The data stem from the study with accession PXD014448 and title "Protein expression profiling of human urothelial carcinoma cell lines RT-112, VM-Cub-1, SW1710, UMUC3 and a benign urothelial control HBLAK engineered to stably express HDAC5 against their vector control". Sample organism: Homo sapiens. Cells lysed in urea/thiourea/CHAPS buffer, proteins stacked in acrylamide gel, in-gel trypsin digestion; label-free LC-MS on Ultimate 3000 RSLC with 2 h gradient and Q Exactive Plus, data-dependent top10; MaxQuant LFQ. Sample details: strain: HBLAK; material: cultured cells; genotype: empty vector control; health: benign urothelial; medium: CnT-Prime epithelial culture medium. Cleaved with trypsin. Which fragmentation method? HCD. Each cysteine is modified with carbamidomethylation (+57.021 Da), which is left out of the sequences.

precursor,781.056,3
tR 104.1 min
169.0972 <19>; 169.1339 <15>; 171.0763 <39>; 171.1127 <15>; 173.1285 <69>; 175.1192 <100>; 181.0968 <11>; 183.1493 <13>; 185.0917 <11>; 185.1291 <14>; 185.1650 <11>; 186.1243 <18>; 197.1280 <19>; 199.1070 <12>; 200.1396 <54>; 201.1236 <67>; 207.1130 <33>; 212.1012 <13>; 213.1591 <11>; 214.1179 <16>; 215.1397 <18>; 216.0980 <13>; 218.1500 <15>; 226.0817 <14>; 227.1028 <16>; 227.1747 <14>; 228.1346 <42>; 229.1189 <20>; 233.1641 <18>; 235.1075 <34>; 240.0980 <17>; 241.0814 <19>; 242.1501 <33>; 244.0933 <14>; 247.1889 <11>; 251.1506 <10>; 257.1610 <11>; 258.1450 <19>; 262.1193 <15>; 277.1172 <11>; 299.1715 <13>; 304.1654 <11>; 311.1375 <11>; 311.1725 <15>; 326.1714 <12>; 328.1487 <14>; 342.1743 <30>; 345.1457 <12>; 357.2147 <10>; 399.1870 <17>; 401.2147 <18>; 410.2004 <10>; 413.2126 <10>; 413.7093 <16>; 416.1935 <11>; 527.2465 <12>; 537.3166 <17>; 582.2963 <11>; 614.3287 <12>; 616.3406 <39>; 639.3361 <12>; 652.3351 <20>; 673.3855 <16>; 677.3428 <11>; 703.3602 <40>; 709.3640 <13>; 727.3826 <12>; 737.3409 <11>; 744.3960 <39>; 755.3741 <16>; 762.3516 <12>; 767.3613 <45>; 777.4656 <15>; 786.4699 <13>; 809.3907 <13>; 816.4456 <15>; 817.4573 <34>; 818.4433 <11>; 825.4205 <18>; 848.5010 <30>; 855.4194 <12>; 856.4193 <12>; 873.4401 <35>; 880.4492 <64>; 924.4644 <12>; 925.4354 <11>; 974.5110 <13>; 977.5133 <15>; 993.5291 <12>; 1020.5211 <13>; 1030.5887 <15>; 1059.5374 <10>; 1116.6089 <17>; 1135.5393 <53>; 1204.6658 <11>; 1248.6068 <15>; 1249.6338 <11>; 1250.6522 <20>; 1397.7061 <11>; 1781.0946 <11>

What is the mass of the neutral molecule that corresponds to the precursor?
It is 2340.146 Da, since (m/z − 1.00728) × 3 gives that value.

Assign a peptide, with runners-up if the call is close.
  SLGASVYCVGVLDFEQAQLER (0.99)

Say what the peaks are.
175.1192	y1
173.1285	a2
201.1236	b2
1135.5393	y9
744.3960	y6
616.3406	y5
873.4401	y7
242.1501	int(LGA)
258.1450	b3
1248.6068	y10
311.1725	b4-18
1020.5211	y8
216.0980	int(GAS)
856.4193	y7-17
855.4194	y7-18
727.3826	y6-17
416.1935	int(CVGV)
304.1654	y2

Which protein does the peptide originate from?
Anthrax toxin receptor 2 (ANTXR2, P58335), residues 168 to 188.